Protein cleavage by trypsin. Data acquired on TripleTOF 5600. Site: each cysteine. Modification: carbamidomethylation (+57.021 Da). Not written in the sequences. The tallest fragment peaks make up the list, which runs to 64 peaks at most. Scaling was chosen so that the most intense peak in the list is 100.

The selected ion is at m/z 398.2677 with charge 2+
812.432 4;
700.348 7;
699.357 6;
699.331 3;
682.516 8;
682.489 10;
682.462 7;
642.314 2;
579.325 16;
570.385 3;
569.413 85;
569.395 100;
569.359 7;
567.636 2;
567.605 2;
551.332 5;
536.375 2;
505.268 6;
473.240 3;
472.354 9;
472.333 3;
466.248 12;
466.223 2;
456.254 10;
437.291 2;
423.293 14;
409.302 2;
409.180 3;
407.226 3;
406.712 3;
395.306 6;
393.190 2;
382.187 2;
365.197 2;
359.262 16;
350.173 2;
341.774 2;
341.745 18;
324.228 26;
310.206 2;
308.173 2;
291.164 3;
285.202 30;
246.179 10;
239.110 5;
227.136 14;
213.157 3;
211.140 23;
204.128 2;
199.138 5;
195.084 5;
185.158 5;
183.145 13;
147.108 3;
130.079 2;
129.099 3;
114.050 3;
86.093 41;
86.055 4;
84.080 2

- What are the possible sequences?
  [Acetyl]-ALPIIVK
Estimated confidence: 99%

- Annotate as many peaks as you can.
  569.395: y(5); 86.093: immonium L/I; 285.202: y(5)²⁺; 324.228: internal-LPI; 341.745: y(6)²⁺; 359.262: y(3); 227.136: b(2); 423.293: internal-PIIV; 682.489: y(6); 246.179: y(2); 472.354: y(4); 129.099: y(1)-H2O; 84.080: immonium K-NH3